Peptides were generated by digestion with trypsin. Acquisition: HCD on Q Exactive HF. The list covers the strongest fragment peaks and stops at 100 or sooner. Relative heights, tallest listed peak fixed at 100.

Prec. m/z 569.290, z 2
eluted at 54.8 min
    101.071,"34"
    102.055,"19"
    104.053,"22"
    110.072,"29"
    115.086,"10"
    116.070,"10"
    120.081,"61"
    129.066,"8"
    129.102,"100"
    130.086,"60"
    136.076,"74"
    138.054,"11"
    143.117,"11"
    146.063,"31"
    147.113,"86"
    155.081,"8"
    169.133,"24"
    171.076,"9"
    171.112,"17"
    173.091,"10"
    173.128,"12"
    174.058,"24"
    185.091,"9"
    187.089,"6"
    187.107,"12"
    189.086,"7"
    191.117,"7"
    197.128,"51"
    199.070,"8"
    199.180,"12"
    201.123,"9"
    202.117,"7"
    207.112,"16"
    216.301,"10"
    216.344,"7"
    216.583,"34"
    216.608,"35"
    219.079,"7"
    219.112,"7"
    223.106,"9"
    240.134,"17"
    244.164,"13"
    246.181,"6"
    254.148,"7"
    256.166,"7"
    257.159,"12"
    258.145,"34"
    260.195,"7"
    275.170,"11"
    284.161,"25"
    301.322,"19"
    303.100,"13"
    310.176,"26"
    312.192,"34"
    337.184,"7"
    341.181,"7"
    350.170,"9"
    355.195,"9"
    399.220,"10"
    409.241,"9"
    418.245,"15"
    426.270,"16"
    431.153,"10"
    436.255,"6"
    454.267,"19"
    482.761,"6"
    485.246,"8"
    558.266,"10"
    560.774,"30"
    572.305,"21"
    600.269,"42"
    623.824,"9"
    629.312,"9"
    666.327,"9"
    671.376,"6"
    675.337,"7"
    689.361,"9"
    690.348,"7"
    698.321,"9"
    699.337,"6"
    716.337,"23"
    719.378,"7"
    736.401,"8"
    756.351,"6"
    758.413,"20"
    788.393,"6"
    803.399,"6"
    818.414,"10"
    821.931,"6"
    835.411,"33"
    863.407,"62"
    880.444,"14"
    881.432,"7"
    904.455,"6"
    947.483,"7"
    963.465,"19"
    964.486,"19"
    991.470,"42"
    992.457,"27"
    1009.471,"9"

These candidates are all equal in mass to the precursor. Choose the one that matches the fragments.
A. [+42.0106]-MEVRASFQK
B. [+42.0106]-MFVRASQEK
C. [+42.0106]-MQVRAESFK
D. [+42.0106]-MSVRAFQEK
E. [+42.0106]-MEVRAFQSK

Candidate A: [+42.0106]-MEVRASFQK.

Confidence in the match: firm
What each peak is: 147.113 -> y1 | 275.170 -> y2 | 736.401 -> y6 | 418.245 -> y7^2 | 482.761 -> y8^2 | 174.058 -> b1 | 303.100 -> b2 | 558.266 -> b4 | 629.312 -> b5 | 716.337 -> b6 | 863.407 -> b7 | 991.470 -> b8 | 129.102 -> y1-18 | 130.086 -> y1-17 | 257.159 -> y2-18 | 258.145 -> y2-17 | 719.378 -> y6-17 | 409.241 -> y7-18^2 | 947.483 -> y8-17 | 698.321 -> b6-18 | 146.063 -> a1 | 835.411 -> a7 | 963.465 -> a8 | 560.774 -> p-17^2 | 101.071 -> Imm-Q | 102.055 -> Imm-E | 104.053 -> Imm-M | 120.081 -> Imm-F